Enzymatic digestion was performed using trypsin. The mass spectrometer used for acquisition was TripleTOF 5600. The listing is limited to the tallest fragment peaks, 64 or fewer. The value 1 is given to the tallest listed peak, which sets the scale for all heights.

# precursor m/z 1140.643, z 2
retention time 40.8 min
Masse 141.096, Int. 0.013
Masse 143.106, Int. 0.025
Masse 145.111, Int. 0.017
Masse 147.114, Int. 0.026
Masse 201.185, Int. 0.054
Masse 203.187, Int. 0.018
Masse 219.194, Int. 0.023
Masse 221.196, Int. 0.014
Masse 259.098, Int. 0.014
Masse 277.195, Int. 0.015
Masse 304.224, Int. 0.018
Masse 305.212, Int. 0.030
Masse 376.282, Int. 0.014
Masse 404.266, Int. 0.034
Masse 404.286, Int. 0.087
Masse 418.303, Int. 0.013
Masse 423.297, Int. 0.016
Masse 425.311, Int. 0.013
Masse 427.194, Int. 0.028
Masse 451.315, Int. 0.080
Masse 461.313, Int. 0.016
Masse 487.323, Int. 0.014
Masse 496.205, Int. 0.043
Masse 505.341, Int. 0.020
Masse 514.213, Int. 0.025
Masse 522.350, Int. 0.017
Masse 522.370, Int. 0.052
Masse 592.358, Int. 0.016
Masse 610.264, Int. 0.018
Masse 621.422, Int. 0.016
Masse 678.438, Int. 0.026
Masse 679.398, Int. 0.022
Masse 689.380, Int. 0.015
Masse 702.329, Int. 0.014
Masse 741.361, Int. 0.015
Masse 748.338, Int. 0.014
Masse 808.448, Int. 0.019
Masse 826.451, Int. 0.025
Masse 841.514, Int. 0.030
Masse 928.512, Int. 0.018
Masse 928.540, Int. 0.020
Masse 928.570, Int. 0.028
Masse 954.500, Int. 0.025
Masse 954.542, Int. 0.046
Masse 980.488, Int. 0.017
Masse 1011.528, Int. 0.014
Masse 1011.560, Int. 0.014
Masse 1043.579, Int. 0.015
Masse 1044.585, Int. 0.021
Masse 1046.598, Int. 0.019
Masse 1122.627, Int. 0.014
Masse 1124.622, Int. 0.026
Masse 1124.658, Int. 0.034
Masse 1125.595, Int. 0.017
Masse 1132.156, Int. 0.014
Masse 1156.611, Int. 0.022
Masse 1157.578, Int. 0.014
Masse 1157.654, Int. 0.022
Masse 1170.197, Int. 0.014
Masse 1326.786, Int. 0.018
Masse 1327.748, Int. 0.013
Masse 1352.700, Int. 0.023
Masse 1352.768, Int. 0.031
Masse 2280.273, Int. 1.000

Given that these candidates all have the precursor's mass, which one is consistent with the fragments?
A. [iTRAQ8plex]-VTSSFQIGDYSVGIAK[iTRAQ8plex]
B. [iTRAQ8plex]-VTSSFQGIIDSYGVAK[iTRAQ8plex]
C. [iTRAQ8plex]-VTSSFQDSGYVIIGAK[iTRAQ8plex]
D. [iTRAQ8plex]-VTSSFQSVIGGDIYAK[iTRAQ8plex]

B = [iTRAQ8plex]-VTSSFQGIIDSYGVAK[iTRAQ8plex]. Matching the b and y ions to the spectrum gives 7 for A, 13 for B, 6 for C and 6 for D.

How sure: 0.99
Fragment annotation: 305.212 -> whole tag | 376.282 -> a1 | 404.286 -> b1 | 451.315 -> y1 | 487.323 -> b2-H2O | 522.350 -> y2 | 592.358 -> b3 | 621.422 -> y3 | 678.438 -> y4 | 679.398 -> b4 | 808.448 -> b5-H2O | 826.451 -> b5 | 841.514 -> y5 | 928.540 -> y6 | 1011.528 -> b7 | 1043.579 -> y7 | 1124.622 -> b8 | 2280.273 -> prec